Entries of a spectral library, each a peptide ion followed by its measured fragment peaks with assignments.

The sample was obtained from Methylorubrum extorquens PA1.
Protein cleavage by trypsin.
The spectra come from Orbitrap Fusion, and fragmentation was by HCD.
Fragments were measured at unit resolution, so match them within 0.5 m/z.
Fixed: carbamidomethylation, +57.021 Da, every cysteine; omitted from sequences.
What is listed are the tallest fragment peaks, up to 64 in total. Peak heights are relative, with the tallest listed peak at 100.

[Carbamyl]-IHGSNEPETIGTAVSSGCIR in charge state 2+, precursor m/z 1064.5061
234.08|5
245.26|7
251.10|4
294.11|12 = b_2
297.07|6
306.44|4
314.98|5
400.24|5
410.06|4
438.28|5 = b_4
525.32|5
608.11|4
638.40|6
679.36|8 = y_6
681.44|11 = b_6
714.21|5
717.42|5
735.94|6
745.07|5
768.23|5
769.40|7
780.97|7
785.20|8
800.31|6
803.48|6
810.66|4
817.16|5
822.23|4
829.65|7
849.42|4 = y_8
864.54|5
870.93|4
876.09|8
886.53|4
889.39|10 = b_8-H2O
890.12|4
898.83|8
899.76|6
902.16|7
909.41|4
911.86|6
916.09|5
918.22|7 = y_18^2
922.10|100
922.92|5
934.94|5
974.55|6
975.52|4
977.90|13
986.69|53 = y_19^2
1007.68|15 = y_10
1034.28|4
1043.20|27
1046.70|8
1052.51|4
1055.48|9 = p-H2O^2
1056.22|20
1163.82|8
1199.42|11
1221.82|4 = y_12
1334.31|15
1382.57|16
1447.79|19 = y_14
1448.77|4 = y_14 isotope
Conf.: good